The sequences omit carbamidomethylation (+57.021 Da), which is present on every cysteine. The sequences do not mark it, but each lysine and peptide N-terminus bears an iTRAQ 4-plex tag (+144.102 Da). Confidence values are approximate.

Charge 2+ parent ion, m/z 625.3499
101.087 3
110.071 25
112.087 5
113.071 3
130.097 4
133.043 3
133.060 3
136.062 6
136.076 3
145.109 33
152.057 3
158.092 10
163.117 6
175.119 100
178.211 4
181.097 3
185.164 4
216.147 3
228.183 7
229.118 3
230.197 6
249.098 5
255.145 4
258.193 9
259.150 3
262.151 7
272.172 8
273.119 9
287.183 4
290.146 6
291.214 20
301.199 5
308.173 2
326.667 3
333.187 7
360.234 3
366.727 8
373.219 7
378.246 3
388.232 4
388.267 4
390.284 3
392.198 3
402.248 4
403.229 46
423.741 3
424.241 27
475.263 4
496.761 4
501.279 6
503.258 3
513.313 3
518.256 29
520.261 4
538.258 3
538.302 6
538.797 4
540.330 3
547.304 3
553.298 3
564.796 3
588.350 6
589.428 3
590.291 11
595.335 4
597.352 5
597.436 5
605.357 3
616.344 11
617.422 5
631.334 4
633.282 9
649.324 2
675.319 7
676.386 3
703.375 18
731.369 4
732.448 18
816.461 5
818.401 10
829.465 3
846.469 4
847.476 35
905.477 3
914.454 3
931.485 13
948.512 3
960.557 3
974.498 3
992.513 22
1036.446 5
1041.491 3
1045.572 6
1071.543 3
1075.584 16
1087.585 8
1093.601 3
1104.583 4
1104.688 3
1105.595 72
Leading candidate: LSKDDIDR (prob. 99%)
Mods: only the fixed ones
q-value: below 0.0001
Residues whose order the peaks leave open: none
Identified fragments:
  112.09 immonium R-NH3
  145.11 cleaved tag
  158.09 y1-NH3
  175.12 y1
  229.12 internal DI
  230.20 a1
  258.19 b1
  273.12 y2-NH3
  290.15 y2
  360.23 internal SK
  366.73 b4²⁺
  388.23 internal KD
  403.23 y3
  424.24 b5²⁺
  475.26 internal SKD
  496.76 y7²⁺
  503.26 internal KDD
  518.26 y4
  538.30 b7²⁺
  589.43 a3
  590.29 internal SKDD
  616.34 parent-H2O²⁺
  617.42 b3
  633.28 y5
  732.45 b4
  829.47 b5-H2O
  847.48 b5
  905.48 y6
  960.56 b6
  974.50 y7-H2O
  992.51 y7
  1075.58 b7

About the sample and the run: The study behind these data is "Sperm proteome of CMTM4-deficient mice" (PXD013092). Material from Mus musculus was analysed. Conditions of this sample: material: sperm; itraq mix: Cmtm4 knockout and wild type. The protein sample was treated with trypsin for digestion. Source instrument: Q Exactive.